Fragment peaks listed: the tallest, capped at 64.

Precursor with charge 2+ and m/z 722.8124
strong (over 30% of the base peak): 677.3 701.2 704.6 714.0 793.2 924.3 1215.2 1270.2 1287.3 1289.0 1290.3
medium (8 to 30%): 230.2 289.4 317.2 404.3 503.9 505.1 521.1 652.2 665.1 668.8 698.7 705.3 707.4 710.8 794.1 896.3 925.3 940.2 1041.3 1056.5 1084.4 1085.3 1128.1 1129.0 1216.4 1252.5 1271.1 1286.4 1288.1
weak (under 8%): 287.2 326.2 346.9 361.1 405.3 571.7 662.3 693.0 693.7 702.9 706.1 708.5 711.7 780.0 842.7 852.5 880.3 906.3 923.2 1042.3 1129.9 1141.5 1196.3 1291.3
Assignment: [TMT6plex]-SSTC[Carbamidomethyl]QMC[Carbamidomethyl]GER 99%
PTMs: a TMT 6/10/11-plex tag on the N-terminus, carbamidomethylation on C4 and carbamidomethylation on C7; Elemental formula: C51[13C]4H94N17[15N]O21S3; Calculated monoisotopic mass: 1443.6108 Da; Share of listed intensity explained: 38%; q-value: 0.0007; From protein: Tetraspanin-31 (Tspan31, Q9CQ88); Position in protein: 154-163; Protein's organism: Mus musculus
Assignments:
y_3	361.1
y_4	521.1
y_5	652.2
y_7	940.2
y_8	1041.3
b_1	317.2
b_2	404.3
b_4	665.1
b_5	793.2
b_6	924.3
b_7	1084.4
b_8	1141.5
y_2-NH3	287.2
y_7-NH3	923.2
b_6-H2O	906.3
b_9-H2O	1252.5
a_6	896.3
precursor-H2O^2	714.0
b_5 M+1	794.1
b_6 M+1	925.3
y_8 M+1	1042.3
b_7 M+1	1085.3

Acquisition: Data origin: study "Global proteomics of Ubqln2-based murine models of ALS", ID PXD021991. The study's record names Homo sapiens and Mus musculus. The sample: material: hippocampus; tmt channels: Ubqln2 knockout and wild type littermates mixed; method: TMT10-plex SPS-MS3, Orbitrap Fusion; fraction: 7. The protease used was trypsin. These are CID spectra. Fragment masses are of low resolution, good to about 0.5 m/z.